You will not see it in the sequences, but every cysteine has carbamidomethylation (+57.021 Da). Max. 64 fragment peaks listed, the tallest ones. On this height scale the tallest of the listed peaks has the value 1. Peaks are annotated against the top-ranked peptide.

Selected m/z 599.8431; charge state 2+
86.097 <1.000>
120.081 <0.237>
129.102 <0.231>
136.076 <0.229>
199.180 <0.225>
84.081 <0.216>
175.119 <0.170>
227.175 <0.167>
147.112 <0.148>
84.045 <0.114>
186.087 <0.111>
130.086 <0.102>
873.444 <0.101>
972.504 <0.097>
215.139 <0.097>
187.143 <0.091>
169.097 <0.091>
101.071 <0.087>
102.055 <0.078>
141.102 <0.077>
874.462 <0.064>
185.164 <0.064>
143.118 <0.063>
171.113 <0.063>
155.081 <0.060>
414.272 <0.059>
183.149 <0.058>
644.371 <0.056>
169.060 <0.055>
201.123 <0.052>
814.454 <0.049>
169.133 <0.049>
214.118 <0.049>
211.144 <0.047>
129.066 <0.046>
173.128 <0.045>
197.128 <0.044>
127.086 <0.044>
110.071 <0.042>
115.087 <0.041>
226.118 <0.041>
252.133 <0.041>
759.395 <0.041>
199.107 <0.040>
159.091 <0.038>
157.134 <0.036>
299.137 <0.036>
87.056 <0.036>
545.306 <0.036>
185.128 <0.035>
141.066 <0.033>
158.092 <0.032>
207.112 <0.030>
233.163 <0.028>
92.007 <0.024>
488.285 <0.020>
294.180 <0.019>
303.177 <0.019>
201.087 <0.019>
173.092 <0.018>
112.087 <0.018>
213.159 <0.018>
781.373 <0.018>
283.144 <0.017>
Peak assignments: 175.119 y1; 303.177 y2; 644.371 y5; 759.395 y6; 873.444 y7; 972.504 y8; 227.175 b2; 158.092 y1-NH3; 199.180 a2; 84.045 imm(Q-NH3); 86.097 imm(L/I); 87.056 imm(N); 101.071 imm(Q); 112.087 imm(R-NH3)
Top hit: LLVNDDLLQR (0.99)
PTMs: none
Molecular formula: C52H91N15O17
Monoisotopic mass: 1197.6717 Da
Mass error: -0.1 ppm
Backbone bonds with an ion: 6 of 9
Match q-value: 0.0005
Measured neutral mass: 1197.672 Da

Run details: Cleaved with trypsin. Instrument of acquisition: Q Exactive.